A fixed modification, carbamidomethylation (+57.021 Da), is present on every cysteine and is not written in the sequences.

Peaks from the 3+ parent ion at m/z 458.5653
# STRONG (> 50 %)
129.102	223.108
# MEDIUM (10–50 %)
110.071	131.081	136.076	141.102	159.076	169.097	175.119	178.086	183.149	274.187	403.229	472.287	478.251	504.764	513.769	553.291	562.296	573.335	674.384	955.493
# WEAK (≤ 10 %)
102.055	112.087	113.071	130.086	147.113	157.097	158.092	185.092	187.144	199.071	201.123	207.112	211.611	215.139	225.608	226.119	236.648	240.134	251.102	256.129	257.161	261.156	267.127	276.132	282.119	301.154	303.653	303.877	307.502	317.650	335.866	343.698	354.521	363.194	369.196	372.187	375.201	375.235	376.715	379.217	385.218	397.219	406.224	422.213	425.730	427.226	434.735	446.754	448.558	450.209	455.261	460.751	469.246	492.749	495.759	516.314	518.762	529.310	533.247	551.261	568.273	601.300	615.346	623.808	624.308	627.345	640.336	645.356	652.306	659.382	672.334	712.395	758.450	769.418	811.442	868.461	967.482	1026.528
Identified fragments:
y1 +R 175.12
y3 +LS 375.24
y4 +P 472.29
y4++ 236.65
y5 +T 573.34
y6 +T 674.38
y7 +H 811.44
y7++ 406.22
y8 +G 868.46
y8++ 434.74
y9 +S 955.49
y9++ 478.25
y10 +A 1026.53
y10++ 513.77
y11++ +P 562.30
y11+++ 375.20
b2 +SY 251.10
y1-NH3 158.09
y4-NH3 455.26
y7-H2O++ 397.22
y8-H2O++ 425.73
y9-H2O++ 469.25
y10-H2O++ 504.76
y11-H2O++ 553.29
a2 223.11
int(AS-CO) 131.08
int(PA-CO) 141.10
int(AS) 159.08
int(PA) 169.10
int(LS) 201.12
int(PAS) 256.13
int(SGH) 282.12
int(PASGH) 450.21
Imm-H 110.07
Imm-R-NH3 112.09
Imm-Y 136.08
Putative peptide: SYPASGHTTPLSR, 99%
Modifications: none | Chemical formula: C59H92N18O20 | Calculated monoisotopic mass: 1372.6735 Da | Precursor error: +0.4 ppm | Explained intensity: 58% | Source protein: Nidogen-2 (NID2, Q14112) | Location: 448-460 | Protein's organism: Homo sapiens | Order not shown by the fragments: S1-Y2, L11-S12

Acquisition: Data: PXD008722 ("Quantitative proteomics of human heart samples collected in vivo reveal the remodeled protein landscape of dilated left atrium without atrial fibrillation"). The sample was taken from Homo sapiens. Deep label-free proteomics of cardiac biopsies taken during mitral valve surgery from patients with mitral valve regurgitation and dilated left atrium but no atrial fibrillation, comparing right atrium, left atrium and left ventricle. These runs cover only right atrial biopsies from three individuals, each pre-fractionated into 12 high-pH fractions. Sample conditions: material: right atrium biopsy; clinical group: mitral valve regurgitation; fraction: 8. For digestion, trypsin was used. Instrument used: Q Exactive. Fragmentation used: HCD.